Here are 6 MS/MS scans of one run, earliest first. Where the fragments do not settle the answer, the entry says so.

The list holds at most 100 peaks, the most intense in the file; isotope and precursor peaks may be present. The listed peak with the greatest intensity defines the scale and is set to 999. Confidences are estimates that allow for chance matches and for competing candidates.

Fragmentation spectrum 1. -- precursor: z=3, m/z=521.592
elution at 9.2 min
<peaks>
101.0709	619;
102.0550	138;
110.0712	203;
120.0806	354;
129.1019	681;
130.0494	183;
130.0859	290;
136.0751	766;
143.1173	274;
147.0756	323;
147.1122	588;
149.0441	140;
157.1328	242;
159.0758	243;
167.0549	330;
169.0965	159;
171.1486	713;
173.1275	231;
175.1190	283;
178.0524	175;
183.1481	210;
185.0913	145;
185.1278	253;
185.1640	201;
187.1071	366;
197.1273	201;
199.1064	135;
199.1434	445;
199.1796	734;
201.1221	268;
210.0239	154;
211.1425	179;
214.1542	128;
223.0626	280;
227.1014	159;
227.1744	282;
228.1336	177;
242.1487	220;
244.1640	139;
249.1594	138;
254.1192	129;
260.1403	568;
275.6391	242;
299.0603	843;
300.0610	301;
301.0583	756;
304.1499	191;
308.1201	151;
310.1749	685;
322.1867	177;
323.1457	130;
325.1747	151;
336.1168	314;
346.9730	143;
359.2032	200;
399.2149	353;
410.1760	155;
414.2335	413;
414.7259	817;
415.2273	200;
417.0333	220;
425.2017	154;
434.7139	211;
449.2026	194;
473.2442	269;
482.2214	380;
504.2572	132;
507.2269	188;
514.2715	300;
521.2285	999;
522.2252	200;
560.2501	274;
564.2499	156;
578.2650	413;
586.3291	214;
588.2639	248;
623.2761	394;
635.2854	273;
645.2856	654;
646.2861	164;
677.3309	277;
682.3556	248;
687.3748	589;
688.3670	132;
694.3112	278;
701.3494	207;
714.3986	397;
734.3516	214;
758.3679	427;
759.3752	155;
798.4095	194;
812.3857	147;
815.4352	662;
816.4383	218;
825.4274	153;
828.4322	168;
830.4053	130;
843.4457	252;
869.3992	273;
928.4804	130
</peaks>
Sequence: APHNSAVQIYD[Carbamidomethyl]YK (75%)
Observed mass: 1561.754 Da
What each peak is:
101.0709	imm(Q)
110.0712	imm(H)
129.1019	y1-H2O
130.0859	y1-NH3
136.0751	imm(Y)
147.0756	y2-NH3^2
147.1122	y1
169.0965	b2
254.1192	b5^2
310.1749	y2
323.1457	y4^2
410.1760	HNSA internal
434.7139	y6-H2O^2
449.2026	IYD[Carbamidomethyl] internal
482.2214	y3
507.2269	b5
560.2501	b6-H2O
578.2650	b6
645.2856	y4
646.2861	y4 iso1
677.3309	b7
758.3679	y5
759.3752	y5 iso1
869.3992	y6-NH3

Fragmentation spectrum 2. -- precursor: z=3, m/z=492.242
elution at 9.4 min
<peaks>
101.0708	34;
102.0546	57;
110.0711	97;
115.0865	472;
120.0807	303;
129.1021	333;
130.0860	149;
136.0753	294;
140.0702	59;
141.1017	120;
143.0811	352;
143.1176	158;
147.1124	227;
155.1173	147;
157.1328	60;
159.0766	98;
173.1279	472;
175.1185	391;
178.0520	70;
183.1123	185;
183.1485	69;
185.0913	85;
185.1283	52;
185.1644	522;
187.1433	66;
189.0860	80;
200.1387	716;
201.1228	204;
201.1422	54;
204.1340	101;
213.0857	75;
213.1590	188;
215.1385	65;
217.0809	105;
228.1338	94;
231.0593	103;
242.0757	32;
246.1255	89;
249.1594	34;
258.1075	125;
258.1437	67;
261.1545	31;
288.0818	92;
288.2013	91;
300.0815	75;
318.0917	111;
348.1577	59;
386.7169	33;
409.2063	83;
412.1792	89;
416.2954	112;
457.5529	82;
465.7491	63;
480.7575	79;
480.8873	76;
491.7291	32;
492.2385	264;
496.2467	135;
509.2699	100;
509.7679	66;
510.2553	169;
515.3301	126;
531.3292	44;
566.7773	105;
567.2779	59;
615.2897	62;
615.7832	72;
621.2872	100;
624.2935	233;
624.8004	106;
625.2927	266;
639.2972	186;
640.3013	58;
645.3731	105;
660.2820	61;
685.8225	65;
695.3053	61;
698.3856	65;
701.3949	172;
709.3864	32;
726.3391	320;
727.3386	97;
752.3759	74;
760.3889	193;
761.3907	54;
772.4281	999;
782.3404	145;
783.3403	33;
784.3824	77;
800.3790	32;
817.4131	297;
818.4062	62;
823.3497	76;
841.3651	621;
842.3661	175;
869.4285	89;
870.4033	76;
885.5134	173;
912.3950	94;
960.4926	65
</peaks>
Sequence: NIDDSID[Carbamidomethyl]NDKLR (85%)
Modified residues: carbamidomethylation on D7
Cleavages seen: 10 of 11
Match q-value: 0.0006
Observed mass: 1473.704 Da
What each peak is:
175.1185	y1
200.1387	a2
201.1422	a2 iso1
228.1338	b2
288.2013	y2
409.2063	y6^2
416.2954	y3
465.7491	y7^2
492.2385	prec^3
509.2699	y8^2
509.7679	y8^2 iso1
531.3292	y4
566.7773	y9^2
567.2779	y9^2 iso1
615.2897	y10-H2O^2
615.7832	y10-NH3^2
624.2935	y10^2
624.8004	y10^2 iso1
645.3731	y5
800.3790	y6-NH3
817.4131	y6

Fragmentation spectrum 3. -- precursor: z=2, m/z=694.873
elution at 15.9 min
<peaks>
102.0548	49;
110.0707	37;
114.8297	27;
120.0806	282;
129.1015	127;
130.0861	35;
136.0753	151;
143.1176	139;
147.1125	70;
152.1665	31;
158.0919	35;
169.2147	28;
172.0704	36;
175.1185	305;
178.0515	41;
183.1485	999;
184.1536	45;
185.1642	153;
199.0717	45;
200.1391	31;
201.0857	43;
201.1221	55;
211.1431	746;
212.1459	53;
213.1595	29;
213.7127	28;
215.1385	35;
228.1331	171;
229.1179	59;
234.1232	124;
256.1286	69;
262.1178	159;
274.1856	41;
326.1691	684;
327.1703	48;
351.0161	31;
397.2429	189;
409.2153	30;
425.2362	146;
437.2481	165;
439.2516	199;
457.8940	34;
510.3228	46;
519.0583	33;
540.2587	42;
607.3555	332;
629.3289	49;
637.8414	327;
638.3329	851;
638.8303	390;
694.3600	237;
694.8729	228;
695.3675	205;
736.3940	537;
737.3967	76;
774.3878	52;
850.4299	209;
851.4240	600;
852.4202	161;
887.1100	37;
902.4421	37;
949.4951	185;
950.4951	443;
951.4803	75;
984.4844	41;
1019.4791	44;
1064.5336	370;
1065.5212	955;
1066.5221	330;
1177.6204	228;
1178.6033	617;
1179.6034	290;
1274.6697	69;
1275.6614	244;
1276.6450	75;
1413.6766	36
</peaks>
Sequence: IPLDVN[Deamidated]EGIYVR (99%)
Modified residues: deamidation on N6
Cleavages seen: 10 of 11
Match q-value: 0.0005
Observed mass: 1387.731 Da
What each peak is:
102.0548	imm(E)
136.0753	imm(Y)
158.0919	y1-NH3
175.1185	y1
183.1485	a2
184.1536	a2 iso1
201.1221	LD-CO internal
211.1431	b2
212.1459	b2 iso1
229.1179	LD internal
274.1856	y2
326.1691	PLD internal
327.1703	PLD internal iso1
425.2362	PLDV internal
437.2481	y3
439.2516	b4
607.3555	y5
629.3289	y11-H2O^2
638.3329	y11^2
638.8303	y11^2 iso1
694.8729	prec^2
736.3940	y6
737.3967	y6 iso1
851.4240	y7
852.4202	y7 iso1
950.4951	y8
1065.5212	y9
1066.5221	y9 iso1
1178.6033	y10
1179.6034	y10 iso1
1275.6614	y11

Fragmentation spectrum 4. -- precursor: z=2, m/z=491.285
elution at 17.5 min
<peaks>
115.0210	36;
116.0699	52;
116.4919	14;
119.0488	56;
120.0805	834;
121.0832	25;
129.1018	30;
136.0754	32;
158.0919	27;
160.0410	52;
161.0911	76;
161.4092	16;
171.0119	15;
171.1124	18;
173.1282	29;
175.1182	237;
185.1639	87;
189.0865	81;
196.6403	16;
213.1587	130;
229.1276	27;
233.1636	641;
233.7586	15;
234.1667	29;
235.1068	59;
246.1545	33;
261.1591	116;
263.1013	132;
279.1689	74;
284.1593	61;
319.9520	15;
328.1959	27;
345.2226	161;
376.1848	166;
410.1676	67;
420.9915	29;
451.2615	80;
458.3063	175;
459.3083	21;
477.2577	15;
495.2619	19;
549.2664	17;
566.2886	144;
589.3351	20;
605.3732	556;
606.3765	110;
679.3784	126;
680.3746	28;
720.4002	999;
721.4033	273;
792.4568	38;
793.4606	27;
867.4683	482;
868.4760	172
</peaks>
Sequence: IFDFIVAR selected as M+1 (99%)
Modified residues: none
Cleavages seen: 7 of 7
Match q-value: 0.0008
Observed mass: 980.555 Da (M+1 peak)
What each peak is:
120.0805	imm(F)
121.0832	imm(F) iso1
158.0919	y1-NH3
171.1124	VA internal
175.1182	y1
185.1639	IV-CO internal
213.1587	IV internal
229.1276	y2-NH3
233.1636	a2
234.1667	a2 iso1
235.1068	FD-CO internal
246.1545	y2
261.1591	b2
263.1013	FD internal
328.1959	y3-NH3
345.2226	y3
376.1848	b3
410.1676	FDF internal
458.3063	y4
459.3083	y4 iso1
605.3732	y5
606.3765	y5 iso1
720.4002	y6
721.4033	y6 iso1
867.4683	y7
868.4760	y7 iso1

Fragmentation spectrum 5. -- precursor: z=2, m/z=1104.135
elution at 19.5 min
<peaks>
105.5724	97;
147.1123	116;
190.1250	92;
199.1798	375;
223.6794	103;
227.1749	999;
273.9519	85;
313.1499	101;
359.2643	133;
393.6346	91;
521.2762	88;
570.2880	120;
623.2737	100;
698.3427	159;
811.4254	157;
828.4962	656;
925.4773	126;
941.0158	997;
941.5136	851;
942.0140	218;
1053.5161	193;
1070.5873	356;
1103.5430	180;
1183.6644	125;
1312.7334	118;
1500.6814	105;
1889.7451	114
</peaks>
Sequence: ILVPGGTSGIQINQPVC[Carbamidomethyl]IIVK selected as M+1 (90%)
Modified residues: carbamidomethylation on C17
Cleavages seen: 6 of 20
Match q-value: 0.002
Observed mass: 2206.255 Da (M+1 peak)
What each peak is:
147.1123	y1
199.1798	a2
227.1749	b2
313.1499	PGGT internal
359.2643	y3
828.4962	y7
941.0158	y18^2
941.5136	y18^2 iso1
942.0140	y18^2 iso2
1070.5873	y9

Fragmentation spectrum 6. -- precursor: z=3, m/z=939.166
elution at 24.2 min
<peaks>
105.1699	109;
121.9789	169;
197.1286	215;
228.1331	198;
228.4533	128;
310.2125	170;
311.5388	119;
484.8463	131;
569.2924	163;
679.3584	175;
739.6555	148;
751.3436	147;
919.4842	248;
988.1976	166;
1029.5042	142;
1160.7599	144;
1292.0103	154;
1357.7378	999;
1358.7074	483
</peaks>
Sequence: VQETITDLETNVLPVIESQSLDTIR selected as M+2 (60%)
Observed mass: 2814.476 Da (M+2 peak)
What each peak is:
197.1286	PV internal
228.1331	b2
310.2125	VLP internal
679.3584	y12^2
919.4842	y8
1029.5042	b9
1357.7378	y12

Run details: Species listed for the study: Dictyostelium discoideum and Salmonella enterica subsp. enterica serovar Typhimurium str. 14028S. Experimental condition: fraction: gel slice 4. The enzyme used for digestion was trypsin. Acquisition details: instrument Q Exactive, fragmentation HCD.